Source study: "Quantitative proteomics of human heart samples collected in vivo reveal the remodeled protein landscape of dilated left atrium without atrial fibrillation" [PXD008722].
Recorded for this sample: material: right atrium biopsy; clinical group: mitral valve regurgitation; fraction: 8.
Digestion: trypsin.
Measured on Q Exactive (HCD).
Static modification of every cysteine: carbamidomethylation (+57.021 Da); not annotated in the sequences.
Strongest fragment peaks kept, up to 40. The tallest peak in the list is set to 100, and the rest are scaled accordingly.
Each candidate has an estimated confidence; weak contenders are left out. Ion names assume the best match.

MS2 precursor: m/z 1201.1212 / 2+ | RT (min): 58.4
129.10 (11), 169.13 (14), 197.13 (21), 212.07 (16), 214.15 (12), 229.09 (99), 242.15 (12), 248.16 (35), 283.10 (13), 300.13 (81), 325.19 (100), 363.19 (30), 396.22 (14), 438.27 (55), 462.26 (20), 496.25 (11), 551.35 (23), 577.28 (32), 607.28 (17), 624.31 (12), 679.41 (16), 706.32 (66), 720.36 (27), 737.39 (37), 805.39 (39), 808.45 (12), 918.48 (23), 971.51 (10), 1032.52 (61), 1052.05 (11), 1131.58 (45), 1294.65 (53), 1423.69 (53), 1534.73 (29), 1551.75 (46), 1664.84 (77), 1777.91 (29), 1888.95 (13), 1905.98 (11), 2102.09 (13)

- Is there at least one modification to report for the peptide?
  The answer is no.

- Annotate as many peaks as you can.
  y2: 248.16
y3: 363.19
y4: 462.26
y5: 577.28
y6: 706.32
y7: 805.39
y8: 918.48
y9: 1032.52
y10: 1131.58
y11: 1294.65
y12: 1423.69
y13: 1551.75
y14: 1664.84
y15: 1777.91
y16: 1905.98
y18: 2102.09
b2: 229.09
b3: 300.13
b5: 496.25
b6: 624.31
b7: 737.39
y1-H2O: 129.10
y13-NH3: 1534.73
y16-NH3: 1888.95
b2-NH3: 212.07
b3-NH3: 283.10
b6-NH3: 607.28
b7-NH3: 720.36
int. PV-CO: 169.13
int. PV: 197.13
int. QI-CO: 214.15
int. QI: 242.15
int. PVQ: 325.19
int. APVQ: 396.22
int. PVQI: 438.27
int. PVQIL: 551.35
int. PVQILQ: 679.41

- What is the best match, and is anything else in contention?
  NNAPVQILQEYVNLVEDVDTK, 99%

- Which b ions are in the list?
  b2, b3, b5, b6 and b7.